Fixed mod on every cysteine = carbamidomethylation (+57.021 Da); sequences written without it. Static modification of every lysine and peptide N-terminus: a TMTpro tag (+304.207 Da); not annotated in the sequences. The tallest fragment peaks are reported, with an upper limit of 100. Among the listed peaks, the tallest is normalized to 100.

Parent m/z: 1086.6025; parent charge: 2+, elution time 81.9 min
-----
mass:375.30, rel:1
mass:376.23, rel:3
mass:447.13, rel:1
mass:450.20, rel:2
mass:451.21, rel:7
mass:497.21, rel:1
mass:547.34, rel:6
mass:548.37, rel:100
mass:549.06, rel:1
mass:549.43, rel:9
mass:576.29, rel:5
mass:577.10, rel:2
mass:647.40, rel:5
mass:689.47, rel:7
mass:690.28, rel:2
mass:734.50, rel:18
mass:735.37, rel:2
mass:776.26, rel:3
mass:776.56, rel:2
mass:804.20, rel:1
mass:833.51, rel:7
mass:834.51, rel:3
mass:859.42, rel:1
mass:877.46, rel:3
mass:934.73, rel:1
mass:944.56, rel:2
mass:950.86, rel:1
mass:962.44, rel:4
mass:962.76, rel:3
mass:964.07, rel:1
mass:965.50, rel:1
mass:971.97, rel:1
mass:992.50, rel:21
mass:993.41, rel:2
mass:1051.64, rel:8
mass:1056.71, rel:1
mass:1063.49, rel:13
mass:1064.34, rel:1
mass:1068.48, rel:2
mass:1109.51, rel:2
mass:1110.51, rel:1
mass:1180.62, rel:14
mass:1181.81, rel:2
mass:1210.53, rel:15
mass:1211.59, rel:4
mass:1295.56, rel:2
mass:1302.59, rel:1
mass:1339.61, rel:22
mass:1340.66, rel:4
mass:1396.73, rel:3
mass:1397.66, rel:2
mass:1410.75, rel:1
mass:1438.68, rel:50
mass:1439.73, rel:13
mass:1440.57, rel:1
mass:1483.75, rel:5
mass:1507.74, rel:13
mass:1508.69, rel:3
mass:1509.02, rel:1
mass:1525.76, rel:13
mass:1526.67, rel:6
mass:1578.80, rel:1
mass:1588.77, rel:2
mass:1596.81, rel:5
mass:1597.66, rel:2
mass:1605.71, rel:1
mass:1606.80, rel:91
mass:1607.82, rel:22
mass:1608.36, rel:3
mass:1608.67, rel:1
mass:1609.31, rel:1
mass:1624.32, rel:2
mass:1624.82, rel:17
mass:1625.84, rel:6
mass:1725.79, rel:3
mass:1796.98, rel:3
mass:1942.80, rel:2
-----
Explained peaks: 451.21 (y1 +K); 548.37 (y2 +P); 647.40 (y3 +V); 734.50 (y4 +S); 833.51 (y5 +V); 962.44 (y6 +E); 1109.51 (y7 +F); 1180.62 (y8 +A); 1295.56 (y9 +D); 1396.73 (y10 +T); 1483.75 (y11 +S); 1725.79 (y13 +EL); 1796.98 (y14 +A); 376.23 (b1 +A); 576.29 (b3 +AE); 689.47 (b4 +L); 776.26 (b5 +S); 877.46 (b6 +T); 992.50 (b7 +D); 1063.49 (b8 +A); 1210.53 (b9 +F); 1339.61 (b10 +E); 1438.68 (b11 +V); 1525.76 (b12 +S); 1624.82 (b13 +V); 859.42 (b6-H2O); 1507.74 (b12-H2O); 1606.80 (b13-H2O); 577.10 (b3 M+1); 690.28 (b4 M+1); 735.37 (y4 M+1); 834.51 (y5 M+1); 993.41 (b7 M+1); 1064.34 (b8 M+1); 1110.51 (y7 M+1); 1181.81 (y8 M+1); 1211.59 (b9 M+1); 1340.66 (b10 M+1); 1397.66 (y10 M+1); 1439.73 (b11 M+1); 1508.69 (b12-H2O M+1); 1526.67 (b12 M+1); 1607.82 (b13-H2O M+1); 1625.84 (b13 M+1)
Proposed peptide: AAELSTDAFEVSVPK [0.99]
Modifications: only the fixed ones
Formula: C85[13C]14H160N18[15N]4O31
Monoisotopic mass: 2171.1971 Da
Bonds covered: 14 of 14
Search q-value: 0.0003
Protein's organism: Streptomyces formicae
Observed mass: 2171.190 Da

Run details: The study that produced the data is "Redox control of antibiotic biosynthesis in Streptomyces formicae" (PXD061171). The sample was sourced from Streptomyces formicae. Recorded for this sample: material: whole-cell biomass; medium: SFM agar; time: 5 days growth. Digest: trypsin. Spectra were acquired by CID fragmentation; the instrument was Orbitrap Eclipse. Fragments were measured at unit resolution, so match them within 0.5 m/z.